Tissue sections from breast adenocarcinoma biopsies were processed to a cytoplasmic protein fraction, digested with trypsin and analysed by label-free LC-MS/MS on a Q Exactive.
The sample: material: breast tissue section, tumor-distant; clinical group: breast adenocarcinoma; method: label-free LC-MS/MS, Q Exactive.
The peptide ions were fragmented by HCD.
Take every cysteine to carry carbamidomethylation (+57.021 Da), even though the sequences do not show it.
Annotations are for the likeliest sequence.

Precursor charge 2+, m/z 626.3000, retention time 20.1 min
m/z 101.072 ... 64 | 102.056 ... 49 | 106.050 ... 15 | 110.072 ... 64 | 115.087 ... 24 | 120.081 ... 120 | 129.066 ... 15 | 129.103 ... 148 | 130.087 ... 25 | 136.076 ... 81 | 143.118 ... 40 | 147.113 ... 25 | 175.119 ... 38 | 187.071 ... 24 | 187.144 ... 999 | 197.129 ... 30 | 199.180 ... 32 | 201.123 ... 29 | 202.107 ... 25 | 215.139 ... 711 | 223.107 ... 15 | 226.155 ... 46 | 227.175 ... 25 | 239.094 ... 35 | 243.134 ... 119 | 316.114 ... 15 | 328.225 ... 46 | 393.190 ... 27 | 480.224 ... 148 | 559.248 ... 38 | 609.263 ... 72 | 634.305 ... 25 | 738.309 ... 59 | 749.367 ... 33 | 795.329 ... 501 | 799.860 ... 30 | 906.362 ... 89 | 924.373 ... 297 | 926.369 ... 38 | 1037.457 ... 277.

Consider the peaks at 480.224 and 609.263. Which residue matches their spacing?
They sit 129.039 apart, and that matches glutamate (E) (residue mass 129.043).

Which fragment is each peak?
106.050,y1 +S
393.190,y3 +RM
480.224,y4 +S
609.263,y5 +E
738.309,y6 +E
795.329,y7 +G
924.373,y8 +E
1037.457,y9 +L
215.139,b2 +TL
328.225,b3 +L
906.362,y8-H2O
197.129,b2-H2O
187.144,a2
187.071,EG internal
199.180,LL-CO internal
227.175,LL internal
243.134,LE internal
316.114,EGE internal
102.056,immonium E

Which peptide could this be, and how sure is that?
TLLEGEESRMS
Est. probability: 99%

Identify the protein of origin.
Keratin, type II cytoskeletal 1 (KRT1, P04264), residues 484 to 494.